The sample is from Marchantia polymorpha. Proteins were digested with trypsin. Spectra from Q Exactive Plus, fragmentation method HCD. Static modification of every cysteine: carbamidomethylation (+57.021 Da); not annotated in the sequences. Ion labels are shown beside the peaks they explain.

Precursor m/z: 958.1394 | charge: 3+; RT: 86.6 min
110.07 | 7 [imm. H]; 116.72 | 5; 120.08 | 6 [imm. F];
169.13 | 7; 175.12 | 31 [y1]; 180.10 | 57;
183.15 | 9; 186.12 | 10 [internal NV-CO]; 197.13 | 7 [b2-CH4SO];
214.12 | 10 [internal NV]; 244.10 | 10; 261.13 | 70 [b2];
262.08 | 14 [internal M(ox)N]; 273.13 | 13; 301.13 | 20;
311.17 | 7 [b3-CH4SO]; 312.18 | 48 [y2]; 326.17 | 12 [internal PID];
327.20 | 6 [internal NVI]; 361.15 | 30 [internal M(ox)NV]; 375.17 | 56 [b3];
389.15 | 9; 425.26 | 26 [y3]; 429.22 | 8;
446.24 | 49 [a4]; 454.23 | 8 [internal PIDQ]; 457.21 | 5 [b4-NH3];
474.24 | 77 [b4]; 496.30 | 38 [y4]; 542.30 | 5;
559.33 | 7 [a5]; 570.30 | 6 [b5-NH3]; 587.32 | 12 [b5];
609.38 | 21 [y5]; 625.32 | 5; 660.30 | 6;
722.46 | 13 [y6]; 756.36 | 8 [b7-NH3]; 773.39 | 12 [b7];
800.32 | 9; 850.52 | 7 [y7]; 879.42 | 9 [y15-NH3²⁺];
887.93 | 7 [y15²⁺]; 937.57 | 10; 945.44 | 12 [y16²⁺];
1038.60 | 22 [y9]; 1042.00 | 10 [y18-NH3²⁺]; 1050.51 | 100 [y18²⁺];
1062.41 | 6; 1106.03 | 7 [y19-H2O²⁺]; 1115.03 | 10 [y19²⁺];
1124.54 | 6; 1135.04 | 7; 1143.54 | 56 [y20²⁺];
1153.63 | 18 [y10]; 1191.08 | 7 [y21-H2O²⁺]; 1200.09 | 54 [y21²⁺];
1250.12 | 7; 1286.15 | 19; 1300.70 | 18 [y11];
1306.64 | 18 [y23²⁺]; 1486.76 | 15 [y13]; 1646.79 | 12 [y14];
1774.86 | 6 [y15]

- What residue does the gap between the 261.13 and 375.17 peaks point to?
  Taking the difference yields 114.04, in agreement with asparagine (N), residue mass 114.04.

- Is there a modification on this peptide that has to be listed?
  Yes, specifically oxidation on M2.

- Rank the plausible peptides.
  IM(ox)NVIGEPIDQCGEFDTSQLLAIHR - 0.99